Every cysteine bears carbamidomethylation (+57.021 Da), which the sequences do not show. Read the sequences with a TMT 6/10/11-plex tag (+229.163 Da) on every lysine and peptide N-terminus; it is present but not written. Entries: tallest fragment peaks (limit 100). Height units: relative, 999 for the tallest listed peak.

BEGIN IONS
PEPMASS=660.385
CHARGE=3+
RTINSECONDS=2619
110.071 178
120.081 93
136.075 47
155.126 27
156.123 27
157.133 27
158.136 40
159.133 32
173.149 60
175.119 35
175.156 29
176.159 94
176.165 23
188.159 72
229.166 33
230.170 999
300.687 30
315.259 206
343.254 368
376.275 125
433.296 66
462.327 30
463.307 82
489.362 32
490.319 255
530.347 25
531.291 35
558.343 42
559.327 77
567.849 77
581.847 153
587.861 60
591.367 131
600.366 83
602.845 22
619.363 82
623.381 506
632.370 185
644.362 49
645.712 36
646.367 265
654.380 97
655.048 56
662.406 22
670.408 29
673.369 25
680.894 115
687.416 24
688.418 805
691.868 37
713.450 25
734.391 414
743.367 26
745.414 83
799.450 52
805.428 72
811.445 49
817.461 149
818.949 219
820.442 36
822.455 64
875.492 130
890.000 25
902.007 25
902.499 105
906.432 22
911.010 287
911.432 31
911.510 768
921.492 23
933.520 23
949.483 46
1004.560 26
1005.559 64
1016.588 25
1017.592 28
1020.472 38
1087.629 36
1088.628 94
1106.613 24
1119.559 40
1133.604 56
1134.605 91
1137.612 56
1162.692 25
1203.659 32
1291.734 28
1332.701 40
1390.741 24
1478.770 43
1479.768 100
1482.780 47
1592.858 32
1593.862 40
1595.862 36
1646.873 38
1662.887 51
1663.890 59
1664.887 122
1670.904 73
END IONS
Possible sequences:
1. IFEDAKEPTGGK, 99%
Modifications: only the fixed ones | Matched intensity: 54% | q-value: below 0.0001 | Protein: Glutaminase liver isoform, mitochondrial (Gls2, Q571F8) | Protein positions: 167-178 | Species: Mus musculus | Neutral mass: 1978.133 Da
Fragment assignments:
Imm-F	120.08
tag ion	230.17
a1	315.26
b1	343.25
y1	376.28
y2	433.30
a2	462.33
b2	490.32
AKE internal	558.34
b6++	581.85
y7++	587.86
y4	591.37
b3	619.36
y8++	623.38
b7++	646.37
precursor-H2O+++	654.38
y5-H2O	670.41
EDAK internal	673.37
y9++	680.89
y5	688.42
b4	734.39
b9++	745.41
y6-H2O	799.45
b5	805.43
y6	817.46
y11++	818.95
b6	1162.69
b7	1291.73

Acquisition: The sample was prepared from Mus musculus. Sample conditions: strain: C57BL/6N; sex: male and female mixed in TMT set. enzyme=trypsin. The fragmentation method was HCD, and the measurements were made on Orbitrap Exploris 240.